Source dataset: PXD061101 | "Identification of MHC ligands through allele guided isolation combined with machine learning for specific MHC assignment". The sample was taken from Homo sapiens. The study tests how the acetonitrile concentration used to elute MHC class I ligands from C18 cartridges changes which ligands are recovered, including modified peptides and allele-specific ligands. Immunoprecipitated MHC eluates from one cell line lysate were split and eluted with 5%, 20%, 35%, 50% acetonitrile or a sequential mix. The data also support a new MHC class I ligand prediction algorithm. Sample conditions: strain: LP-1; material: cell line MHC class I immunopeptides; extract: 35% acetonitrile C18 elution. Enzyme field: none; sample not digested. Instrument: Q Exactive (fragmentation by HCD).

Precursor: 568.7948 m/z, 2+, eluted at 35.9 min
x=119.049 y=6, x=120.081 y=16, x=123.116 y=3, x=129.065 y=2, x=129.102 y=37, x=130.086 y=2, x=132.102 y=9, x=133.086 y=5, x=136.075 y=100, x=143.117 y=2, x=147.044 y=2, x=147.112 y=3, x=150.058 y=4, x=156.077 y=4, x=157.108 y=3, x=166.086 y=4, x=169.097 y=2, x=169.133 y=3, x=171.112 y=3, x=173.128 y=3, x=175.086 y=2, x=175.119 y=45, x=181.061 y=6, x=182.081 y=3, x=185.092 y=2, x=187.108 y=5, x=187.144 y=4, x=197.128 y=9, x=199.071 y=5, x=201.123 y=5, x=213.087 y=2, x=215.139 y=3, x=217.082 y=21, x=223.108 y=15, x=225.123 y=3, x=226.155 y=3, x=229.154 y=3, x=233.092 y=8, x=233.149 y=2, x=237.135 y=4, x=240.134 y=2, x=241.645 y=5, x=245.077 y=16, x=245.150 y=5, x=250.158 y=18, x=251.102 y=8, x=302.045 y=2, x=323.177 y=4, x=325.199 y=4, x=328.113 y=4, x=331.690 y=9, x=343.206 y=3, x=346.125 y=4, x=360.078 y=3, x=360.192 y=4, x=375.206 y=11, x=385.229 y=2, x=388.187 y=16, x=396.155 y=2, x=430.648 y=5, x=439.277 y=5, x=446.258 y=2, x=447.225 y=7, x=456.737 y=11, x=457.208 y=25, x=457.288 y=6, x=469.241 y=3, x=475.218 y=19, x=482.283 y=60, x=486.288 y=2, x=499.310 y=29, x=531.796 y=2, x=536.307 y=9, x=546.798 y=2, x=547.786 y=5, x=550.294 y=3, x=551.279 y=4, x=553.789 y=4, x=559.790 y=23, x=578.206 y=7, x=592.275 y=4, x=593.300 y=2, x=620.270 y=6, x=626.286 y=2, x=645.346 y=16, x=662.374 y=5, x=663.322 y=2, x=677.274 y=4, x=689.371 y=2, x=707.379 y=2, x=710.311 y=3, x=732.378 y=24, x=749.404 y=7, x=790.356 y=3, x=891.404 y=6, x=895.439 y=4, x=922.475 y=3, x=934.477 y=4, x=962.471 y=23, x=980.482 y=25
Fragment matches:
- y1+, 175.119
- y4+, 499.310
- y4++, 250.158
- y5+, 662.374
- y5++, 331.690
- y6+, 749.404
- y6++, 375.206
- y7++, 456.737
- b2+, 225.123
- b3+, 388.187
- b4+, 475.218
- b8+, 962.471
- y1-H2O+, 157.108
- y3-NH3+, 385.229
- y4-NH3+, 482.283
- y4-NH3++, 241.645
- y5-NH3+, 645.346
- y5-NH3++, 323.177
- y6-NH3+, 732.378
- y7-NH3+, 895.439
- b4-H2O+, 457.208
- b5-H2O+, 620.270
- a2+, 197.128
- a3+, 360.192
- a4+, 447.225
- a8+, 934.477
- precursor-H2O++, 559.790
- int PA, 169.097
- int YS-CO, 223.108
- int YS-H2O, 233.092
- int YS, 251.102
- int PAR, 325.199
- imm(Y), 136.075
Candidates, best first: {"[Gln->pyro-Glu]-QLYSYPARR": "very strong"}
Calculated mass: 1135.5774 Da
Error: -2.1 ppm
Intensity explained: 61%
Bonds covered: 5 of 8
From protein: Zinc finger protein ubi-d4 (DPF2, Q92785)
Measured neutral mass: 1135.575 Da
Order not fixed by the main ion series: Q1-L2, P6-R8